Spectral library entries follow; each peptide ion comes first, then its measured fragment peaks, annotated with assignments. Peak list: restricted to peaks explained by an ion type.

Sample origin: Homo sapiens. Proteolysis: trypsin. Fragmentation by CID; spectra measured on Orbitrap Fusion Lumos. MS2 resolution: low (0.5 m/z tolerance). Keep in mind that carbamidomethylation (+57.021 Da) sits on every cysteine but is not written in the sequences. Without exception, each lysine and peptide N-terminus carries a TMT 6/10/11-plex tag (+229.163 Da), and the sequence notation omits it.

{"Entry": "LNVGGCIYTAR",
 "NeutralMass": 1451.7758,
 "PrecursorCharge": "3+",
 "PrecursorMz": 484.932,
 "peakList": {"175.06": [46, "y1"],"246.12": [40, "y2"],"307.25": [80, "b4²⁺"],"312.24": [110, "y5²⁺"],"335.76": [85, "b5²⁺"],"347.20": [169, "y3"],"392.26": [73, "y6²⁺"],"415.76": [318, "b6²⁺"],"420.84": [71, "y7²⁺"],"457.30": [55, "b2"],"472.31": [594, "b7²⁺"],"478.98": [131, "precursor-H2O³⁺"],"510.31": [999, "y4"],"511.25": [105, "y4 iso1"],"553.85": [200, "b8²⁺"],"556.37": [68, "b3"],"604.38": [83, "b9²⁺"],"613.44": [84, "b4"],"623.39": [466, "y5"],"624.41": [41, "y5 iso1"],"631.06": [85, "b10-H2O²⁺"],"639.90": [190, "b10²⁺"],"670.49": [75, "b5"],"830.45": [261, "b6"],"831.52": [33, "b6 iso1"],"840.38": [36, "y7"],"943.67": [49, "b7"],"996.56": [34, "y9"]}}
Certainty: 99%

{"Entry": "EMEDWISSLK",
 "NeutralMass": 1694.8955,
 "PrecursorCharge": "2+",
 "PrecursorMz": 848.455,
 "peakList": {"331.21": [46, "a1"],"359.24": [100, "b1"],"376.35": [215, "y1"],"489.41": [87, "y2"],"490.29": [65, "b2"],"576.41": [138, "y3"],"591.35": [38, "a3"],"619.33": [172, "b3"],"663.50": [407, "y4"],"734.37": [999, "b4"],"735.46": [120, "b4 iso1"],"776.61": [174, "y5"],"839.46": [101, "precursor-H2O²⁺"],"892.52": [42, "a5"],"920.44": [266, "b5"],"944.59": [38, "y6-H2O"],"962.69": [865, "y6"],"1005.52": [38, "a6"],"1033.51": [274, "b6"],"1077.71": [186, "y7"],"1102.55": [32, "b7-H2O"],"1120.57": [102, "b7"],"1206.70": [103, "y8"],"1207.63": [64, "b8"],"1292.69": [32, "a9"],"1302.65": [118, "b9-H2O"],"1337.74": [145, "y9"],"1338.74": [42, "y9 iso1"]}}
Certainty: 99%

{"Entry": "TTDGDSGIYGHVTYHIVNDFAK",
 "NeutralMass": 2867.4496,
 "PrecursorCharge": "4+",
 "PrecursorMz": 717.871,
 "peakList": {"376.33": [184, "y1"],"377.20": [42, "y1 iso1"],"447.32": [382, "y2"],"448.28": [53, "y2 iso1"],"547.34": [92, "b3"],"594.44": [361, "y3"],"595.35": [46, "y3 iso1"],"612.13": [834, "b15³⁺"],"649.84": [629, "b16³⁺"],"667.47": [221, "b11²⁺"],"682.84": [545, "b17³⁺"],"701.32": [60, "b5-H2O"],"709.34": [262, "y4"],"759.23": [999, "b19³⁺"],"808.22": [287, "b20³⁺"],"823.53": [585, "y5"],"824.59": [103, "y5 iso1"],"832.02": [241, "b21³⁺"],"836.89": [60, "y12²⁺"],"839.93": [230, "b14-H2O²⁺"],"849.14": [260, "b14²⁺"],"863.42": [127, "b7"],"865.70": [165, "y13²⁺"],"905.61": [55, "y6-NH3"],"917.66": [413, "b15²⁺"],"922.58": [283, "y6"],"923.50": [68, "y6 iso1"],"947.18": [180, "y14²⁺"],"974.11": [174, "b16²⁺"],"976.50": [111, "b8"],"1138.20": [42, "b19²⁺"],"1139.64": [43, "b9"],"1196.70": [43, "b10"]}}
Certainty: 99%